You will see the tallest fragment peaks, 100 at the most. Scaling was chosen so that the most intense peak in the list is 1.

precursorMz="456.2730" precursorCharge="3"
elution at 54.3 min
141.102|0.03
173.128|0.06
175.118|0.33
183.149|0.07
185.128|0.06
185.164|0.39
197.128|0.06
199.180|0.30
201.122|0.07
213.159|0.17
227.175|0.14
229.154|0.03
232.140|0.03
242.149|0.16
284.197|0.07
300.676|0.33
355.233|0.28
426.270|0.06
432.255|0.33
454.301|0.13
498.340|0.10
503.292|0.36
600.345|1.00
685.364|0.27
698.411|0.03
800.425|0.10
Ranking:
* VIAAVLAEPASIGR | 0.99
Error: -0.6 ppm; Residues the ladder does not order: V1-I2, A7-E8, S11-I12
Interpreted peaks: 173.128 [int. SI-CO]; 175.118 [y1]; 185.128 [int. IA]; 185.164 [a2]; 201.122 [int. SI]; 213.159 [b2]; 232.140 [y2]; 242.149 [int. AAV]; 284.197 [b3]; 300.676 [y6++]; 355.233 [b4]; 432.255 [y4]; 454.301 [b5]; 503.292 [y5]; 600.345 [y6]; 800.425 [y8]

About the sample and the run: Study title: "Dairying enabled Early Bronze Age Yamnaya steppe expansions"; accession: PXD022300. The sample: organism: Homo sapiens; material: dental calculus (ancient). The proteins had been digested by trypsin. What were the spectra measured on? Q Exactive HF.